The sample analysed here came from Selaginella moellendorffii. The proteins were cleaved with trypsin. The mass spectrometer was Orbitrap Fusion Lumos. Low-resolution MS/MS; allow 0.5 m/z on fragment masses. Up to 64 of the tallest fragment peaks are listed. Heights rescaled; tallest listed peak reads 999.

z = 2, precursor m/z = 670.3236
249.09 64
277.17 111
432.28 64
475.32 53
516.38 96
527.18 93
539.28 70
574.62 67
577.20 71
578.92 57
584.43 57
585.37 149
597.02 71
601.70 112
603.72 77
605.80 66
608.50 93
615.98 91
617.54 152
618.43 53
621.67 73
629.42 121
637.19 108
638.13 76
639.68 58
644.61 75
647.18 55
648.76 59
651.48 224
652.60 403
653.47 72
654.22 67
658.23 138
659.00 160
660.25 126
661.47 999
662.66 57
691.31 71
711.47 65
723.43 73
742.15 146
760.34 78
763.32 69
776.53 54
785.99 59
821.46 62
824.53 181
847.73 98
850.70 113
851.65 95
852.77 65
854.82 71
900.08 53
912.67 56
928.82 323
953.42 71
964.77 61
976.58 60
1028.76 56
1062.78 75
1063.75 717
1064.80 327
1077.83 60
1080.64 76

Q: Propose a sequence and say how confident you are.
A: FESEDDPLFLK
Confidence: 99%
Could also be: none close

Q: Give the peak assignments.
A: 277.17 b2, 475.32 b4-H2O, 597.02 y10(2+), 608.50 b5, 617.54 y5, 618.43 y5 isotope, 661.47 p-H2O(2+), 723.43 b6, 847.73 y7, 976.58 y8, 1063.75 y9, 1064.80 y9 isotope, 1080.64 b9

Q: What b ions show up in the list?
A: b2, b5, b6 and b9.

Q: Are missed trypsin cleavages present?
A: None.

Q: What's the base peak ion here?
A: m/z 661.47 is labelled p-H2O(2+), which refers to the whole peptide after loss of water.

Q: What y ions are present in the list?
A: y5, y7, y8, y9 and y10.